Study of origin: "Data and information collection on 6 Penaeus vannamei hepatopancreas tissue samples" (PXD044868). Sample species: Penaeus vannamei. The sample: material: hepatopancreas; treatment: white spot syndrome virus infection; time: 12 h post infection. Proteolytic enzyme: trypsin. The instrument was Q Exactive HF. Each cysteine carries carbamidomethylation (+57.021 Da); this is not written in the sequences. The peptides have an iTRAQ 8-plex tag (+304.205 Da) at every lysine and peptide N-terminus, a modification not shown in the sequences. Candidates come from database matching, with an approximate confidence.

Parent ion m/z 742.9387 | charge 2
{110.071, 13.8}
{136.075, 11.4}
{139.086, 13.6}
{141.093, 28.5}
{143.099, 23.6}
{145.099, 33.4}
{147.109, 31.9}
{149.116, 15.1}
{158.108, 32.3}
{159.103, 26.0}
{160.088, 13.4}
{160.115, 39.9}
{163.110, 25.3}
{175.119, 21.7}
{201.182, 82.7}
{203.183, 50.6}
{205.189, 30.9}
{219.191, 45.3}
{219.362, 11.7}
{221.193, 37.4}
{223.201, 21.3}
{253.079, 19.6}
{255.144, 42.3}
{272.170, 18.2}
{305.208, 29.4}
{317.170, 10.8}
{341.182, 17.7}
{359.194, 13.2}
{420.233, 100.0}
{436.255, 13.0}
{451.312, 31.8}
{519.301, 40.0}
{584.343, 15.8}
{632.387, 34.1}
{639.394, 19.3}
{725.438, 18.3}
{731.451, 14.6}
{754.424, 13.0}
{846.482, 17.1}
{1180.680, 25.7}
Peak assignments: y1 at 451.312, y3 at 639.394, y4 at 754.424, b1 at 420.233, b2 at 519.301, b3 at 632.387, b4 at 731.451, b5 at 846.482, cleaved tag at 305.208
Matches:
1. DVIVDTSK - 0.99
PTMs: only the fixed ones | Molecular formula: C51[13C]14H113N15[15N]2O21 | Matched intensity: 27% | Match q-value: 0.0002 | Protein match: Uncharacterized protein (C7M84_002310, A0A3R7SWR6) | Position in protein: 708-715 | Organism: Penaeus vannamei | Observed mass: 1483.863 Da | Cleavage: one end was not made by the enzyme | Order not shown by the fragments: T6-S7